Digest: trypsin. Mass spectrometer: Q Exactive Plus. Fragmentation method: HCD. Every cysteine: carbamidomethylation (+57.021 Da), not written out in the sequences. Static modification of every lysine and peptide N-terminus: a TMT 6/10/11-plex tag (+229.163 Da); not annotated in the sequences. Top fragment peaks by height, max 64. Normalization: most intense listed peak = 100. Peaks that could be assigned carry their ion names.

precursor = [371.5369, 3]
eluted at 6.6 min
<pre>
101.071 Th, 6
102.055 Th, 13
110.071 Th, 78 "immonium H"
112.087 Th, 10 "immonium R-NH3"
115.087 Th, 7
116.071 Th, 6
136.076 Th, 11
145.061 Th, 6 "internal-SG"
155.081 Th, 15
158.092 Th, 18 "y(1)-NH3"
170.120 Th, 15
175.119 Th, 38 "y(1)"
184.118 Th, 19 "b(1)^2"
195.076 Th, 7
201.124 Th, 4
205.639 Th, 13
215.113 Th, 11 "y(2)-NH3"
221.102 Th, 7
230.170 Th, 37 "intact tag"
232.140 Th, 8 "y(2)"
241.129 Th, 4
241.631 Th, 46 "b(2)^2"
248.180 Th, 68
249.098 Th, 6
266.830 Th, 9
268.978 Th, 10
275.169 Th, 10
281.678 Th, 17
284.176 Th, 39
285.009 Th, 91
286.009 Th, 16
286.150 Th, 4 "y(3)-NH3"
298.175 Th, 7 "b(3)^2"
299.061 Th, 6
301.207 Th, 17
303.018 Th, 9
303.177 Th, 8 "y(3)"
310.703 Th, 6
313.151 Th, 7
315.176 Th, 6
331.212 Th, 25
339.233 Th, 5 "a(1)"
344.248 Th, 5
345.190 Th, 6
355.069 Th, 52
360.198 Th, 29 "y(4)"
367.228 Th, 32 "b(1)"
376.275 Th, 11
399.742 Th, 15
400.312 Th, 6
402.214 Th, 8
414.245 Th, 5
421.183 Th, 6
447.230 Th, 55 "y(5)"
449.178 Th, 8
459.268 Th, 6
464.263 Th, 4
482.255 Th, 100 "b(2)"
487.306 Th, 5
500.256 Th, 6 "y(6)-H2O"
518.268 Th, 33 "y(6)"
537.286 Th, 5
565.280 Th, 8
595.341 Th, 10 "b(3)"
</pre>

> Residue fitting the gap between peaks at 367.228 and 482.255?
Peak-to-peak difference 115.027; matches aspartate (D), residue mass 115.027.

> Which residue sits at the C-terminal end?
R (arginine).

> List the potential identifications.
HDLASGAGR (very high)

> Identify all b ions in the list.
b1, b2 and b3.